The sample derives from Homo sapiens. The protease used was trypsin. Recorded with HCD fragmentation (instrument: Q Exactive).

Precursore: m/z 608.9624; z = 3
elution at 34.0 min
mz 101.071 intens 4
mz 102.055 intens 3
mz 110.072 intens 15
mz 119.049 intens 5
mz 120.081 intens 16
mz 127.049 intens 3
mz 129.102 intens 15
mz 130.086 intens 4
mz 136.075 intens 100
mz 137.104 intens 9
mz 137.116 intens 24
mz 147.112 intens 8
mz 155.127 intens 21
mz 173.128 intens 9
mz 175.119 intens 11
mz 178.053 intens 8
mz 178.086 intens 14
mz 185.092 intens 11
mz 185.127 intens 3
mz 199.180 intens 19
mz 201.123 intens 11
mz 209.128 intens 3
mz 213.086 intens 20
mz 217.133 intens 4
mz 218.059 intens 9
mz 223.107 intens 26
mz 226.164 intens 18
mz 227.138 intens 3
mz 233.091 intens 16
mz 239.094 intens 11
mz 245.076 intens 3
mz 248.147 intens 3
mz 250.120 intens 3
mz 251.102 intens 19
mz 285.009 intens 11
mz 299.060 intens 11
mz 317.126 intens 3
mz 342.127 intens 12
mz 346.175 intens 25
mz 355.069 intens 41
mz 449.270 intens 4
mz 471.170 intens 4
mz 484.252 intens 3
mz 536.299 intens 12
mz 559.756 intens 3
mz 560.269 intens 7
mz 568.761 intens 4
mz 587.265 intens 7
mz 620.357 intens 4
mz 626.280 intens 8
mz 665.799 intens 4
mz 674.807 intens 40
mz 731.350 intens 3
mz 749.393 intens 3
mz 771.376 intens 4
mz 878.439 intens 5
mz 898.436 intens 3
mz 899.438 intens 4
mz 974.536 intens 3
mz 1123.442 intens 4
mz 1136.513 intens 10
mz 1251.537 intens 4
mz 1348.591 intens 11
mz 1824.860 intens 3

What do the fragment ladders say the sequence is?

Precursor: m/z 608.9624; charge: 3+; neutral mass: 1823.865 Da.

Starting from water plus a proton (19.018), the y series reads from the C-terminus:
y1 155.127: +136.109 = K(+8.01)
y2 226.164: +71.037 = A
y4 484.252: +258.088 = a gap consistent with E + E
y5 620.357: +136.105 = K(+8.01)
y6 749.393: +129.036 = E
y7 878.439: +129.046 = E
y9 1136.513: +258.074 = a gap consistent with E + E
y10 1251.537: +115.024 = D
y11 1348.591: +97.054 = P
Remainder from the last y ion to MH+: 476.28 = a stretch that the mass alone does not identify

From these steps alone: [476.28]PD[258.074]EEK[+8.0142][258.088]AK[+8.0142].

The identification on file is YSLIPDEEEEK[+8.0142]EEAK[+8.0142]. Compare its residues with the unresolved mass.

476.28: YSLI, 476.263 by calculation
258.074: EE, 258.085 by calculation
258.088: EE, 258.085 by calculation
Whole peptide: calculated 1823.865 Da, measured 1823.865.

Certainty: very high, 99%
Peak annotations: 102.055 immonium E | 136.075 immonium Y | 137.116 y1-H2O | 155.127 y1 | 173.128 internal-SL-CO | 185.092 internal-PD-CO | 201.123 internal-SL | 213.086 internal-PD | 223.107 a2 | 226.164 y2 | 233.091 b2-H2O | 245.076 internal-DE | 251.102 b2 | 342.127 internal-PDE | 346.175 b3-H2O | 471.170 internal-PDEE | 484.252 y4 | 559.756 y9-H2O²⁺ | 568.761 y9²⁺ | 620.357 y5 | 626.280 y10²⁺ | 665.799 y11-H2O²⁺ | 674.807 y11²⁺ | 731.350 y12²⁺ | 749.393 y6 | 878.439 y7 | 1136.513 y9 | 1251.537 y10 | 1348.591 y11 | 1824.860 p